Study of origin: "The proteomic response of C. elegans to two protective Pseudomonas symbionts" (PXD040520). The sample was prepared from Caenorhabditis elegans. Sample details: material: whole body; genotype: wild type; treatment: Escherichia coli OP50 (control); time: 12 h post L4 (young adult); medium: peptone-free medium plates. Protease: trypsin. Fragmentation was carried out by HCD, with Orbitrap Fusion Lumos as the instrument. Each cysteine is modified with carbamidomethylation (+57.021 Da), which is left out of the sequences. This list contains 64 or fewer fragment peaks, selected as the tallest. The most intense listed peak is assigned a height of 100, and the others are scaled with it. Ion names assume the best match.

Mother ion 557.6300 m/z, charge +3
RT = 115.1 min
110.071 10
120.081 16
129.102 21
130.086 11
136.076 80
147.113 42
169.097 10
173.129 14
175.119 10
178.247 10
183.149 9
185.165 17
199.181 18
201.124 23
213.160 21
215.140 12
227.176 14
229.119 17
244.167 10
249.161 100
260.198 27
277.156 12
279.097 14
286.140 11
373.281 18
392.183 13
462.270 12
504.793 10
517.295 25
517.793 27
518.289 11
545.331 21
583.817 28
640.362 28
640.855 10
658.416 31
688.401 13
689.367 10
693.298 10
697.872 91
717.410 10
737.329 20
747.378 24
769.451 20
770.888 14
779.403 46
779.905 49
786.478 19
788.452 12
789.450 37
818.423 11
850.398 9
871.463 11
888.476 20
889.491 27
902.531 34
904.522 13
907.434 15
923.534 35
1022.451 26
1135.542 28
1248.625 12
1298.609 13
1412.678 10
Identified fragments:
147.113 y1 +K
260.198 y2 +I
373.281 y3 +L
545.331 y5 +GD
658.416 y6 +L
786.478 y7 +Q
923.534 y8 +H
462.270 y8 2+
583.817 y10 2+ +DQ
640.362 y11 2+ +L
697.872 y12 2+ +D
779.403 y13 2+ +Y
277.156 b2 +LY
392.183 b3 +D
1298.609 b11
129.102 y1-H2O
130.086 y1-NH3
769.451 y7-NH3
517.295 y9-H2O 2+
517.793 y9-NH3 2+
770.888 y13-NH3 2+
249.161 a2
199.181 int(LI-CO)
201.124 int(DL-CO)
227.176 int(LI)
229.119 int(DL)
279.097 int(YD)
286.140 int(LGD)
110.071 immonium H
136.076 immonium Y
779.905 y13 2+ 13C
Proposed sequence: LYDLDQHQLGDLIK, probability 0.99
Mods: none
Calculated mass: 1669.8675 Da
Mass error: +0.4 ppm
Share of listed intensity explained: 63%
Protein: U5 small nuclear ribonucleoprotein 200 kDa helicase (snrp-200, Q9U2G0)
Protein positions: 1146-1159
Neutral mass: 1669.868 Da
Stretches of unproven order: D5-Q6, G10-D11